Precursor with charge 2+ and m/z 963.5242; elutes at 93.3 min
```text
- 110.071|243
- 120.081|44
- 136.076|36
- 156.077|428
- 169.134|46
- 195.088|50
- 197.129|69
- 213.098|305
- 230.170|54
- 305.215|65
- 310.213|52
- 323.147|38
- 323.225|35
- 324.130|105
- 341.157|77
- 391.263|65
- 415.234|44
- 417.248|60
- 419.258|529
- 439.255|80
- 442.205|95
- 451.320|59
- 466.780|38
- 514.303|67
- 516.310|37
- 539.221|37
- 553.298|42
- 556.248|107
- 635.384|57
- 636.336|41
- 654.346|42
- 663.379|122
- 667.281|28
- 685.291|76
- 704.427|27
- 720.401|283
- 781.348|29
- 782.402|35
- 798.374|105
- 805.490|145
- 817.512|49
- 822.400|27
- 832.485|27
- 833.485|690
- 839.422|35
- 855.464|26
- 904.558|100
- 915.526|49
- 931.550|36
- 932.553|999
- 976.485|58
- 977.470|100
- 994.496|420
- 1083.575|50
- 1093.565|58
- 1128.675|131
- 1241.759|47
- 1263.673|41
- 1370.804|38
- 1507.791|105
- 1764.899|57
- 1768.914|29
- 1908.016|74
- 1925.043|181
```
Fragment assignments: y1 (156.077), y2 (213.098), y3 (341.157), y4 (442.205), y5 (556.248), y6 (685.291), y7 (798.374), y9 (994.496), y10 (1093.565), y12 (1263.673), y14 (1507.791), b1 (419.258), b2 (516.310), b3 (663.379), b4 (720.401), b5 (833.485), b6 (932.553), b8 (1128.675), b9 (1241.759), b10 (1370.804), y2-H2O (195.088), y3-H2O (323.147), y3-NH3 (324.130), y5-NH3 (539.221), y6-H2O (667.281), y7-NH3 (781.348), y9-H2O (976.485), y9-NH3 (977.470), b6-NH3 (915.526), a1 (391.263), a3 (635.384), a5 (805.490), a6 (904.558), int(VP-CO) (169.134), int(VP) (197.129), int(LVP) (310.213), int(PFGL) (415.234), int(FGLV) (417.248), int(PVLE) (439.255), int(PFGLV) (514.303), int(PVLEN) (553.298), int(PVLENT) (654.346), Imm-H (110.071), Imm-F (120.081), whole tag (305.215)
Best hit: (tmtpro)-NPFGLVPVLENTQGH (very strong, 99%)
Mods: a TMTpro tag on the N-terminus
Molecular formula: C81[13C]7H137N21[15N]2O25
Calculated mass: 1925.0332 Da
Matched intensity: 87%
Bonds covered: 13 of 14
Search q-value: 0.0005
From protein: Glutathione S-transferase omega-1 (Gsto1, Q9Z339)
Protein's organism: Rattus norvegicus
Observed mass: 1925.034 Da

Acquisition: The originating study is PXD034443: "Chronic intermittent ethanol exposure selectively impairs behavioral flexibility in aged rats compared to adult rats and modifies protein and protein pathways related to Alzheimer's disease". Sample organism: Rattus norvegicus. The sample: material: hippocampus; time: young adult (8 weeks old at start); tmt mix: ethanol gavage and water gavage rats; fraction: 11. Protein digestion was performed with trypsin. The instrument was Q Exactive HF.